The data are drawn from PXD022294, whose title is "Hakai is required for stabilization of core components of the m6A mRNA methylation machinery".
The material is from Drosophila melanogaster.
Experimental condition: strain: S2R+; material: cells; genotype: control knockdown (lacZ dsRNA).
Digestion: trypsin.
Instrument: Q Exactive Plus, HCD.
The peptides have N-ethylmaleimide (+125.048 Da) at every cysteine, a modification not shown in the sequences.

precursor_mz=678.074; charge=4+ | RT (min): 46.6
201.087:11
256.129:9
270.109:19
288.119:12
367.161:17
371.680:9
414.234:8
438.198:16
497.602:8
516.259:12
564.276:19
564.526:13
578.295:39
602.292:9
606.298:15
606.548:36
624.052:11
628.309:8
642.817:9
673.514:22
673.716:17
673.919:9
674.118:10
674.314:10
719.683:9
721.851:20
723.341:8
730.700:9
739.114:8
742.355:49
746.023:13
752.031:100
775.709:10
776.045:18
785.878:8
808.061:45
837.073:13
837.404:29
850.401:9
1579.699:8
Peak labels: {"b2": 201.09, "internal ASP": 256.13, "b3-H2O": 270.11, "b3": 288.12, "b4-H2O": 367.16, "y6^2": 371.68, "internal PTSK": 414.23, "b5-H2O": 438.20, "y4": 516.26, "y10^2": 578.30, "y22^4": 606.30, "y22^4 13C": 606.55, "y11^2": 642.82, "y19^3": 719.68, "y13^2": 721.85, "y6": 742.36, "y20^3": 752.03, "y21^3": 775.71, "y21^3 13C": 776.05, "y14^2": 785.88, "y22^3": 808.06, "y23^3": 837.07, "y23^3 13C": 837.40, "y15^2": 850.40}
Top hit: EASPAPTNKNEQSAEPTSKPEPM[Oxidation]PR - secure
Modified residues: oxidation on M23; Explained intensity: 74%; Cleavages seen: 12 of 24; Protein match: Short stop, isoform H (shot, A1Z9J3); Position in protein: 3157-3181; Protein's organism: Drosophila melanogaster; Neutral mass: 2708.267 Da; Stretches of unproven order: E1-A2, T7-N10, S13-A14, P16-K19, P20-E21, P22-R25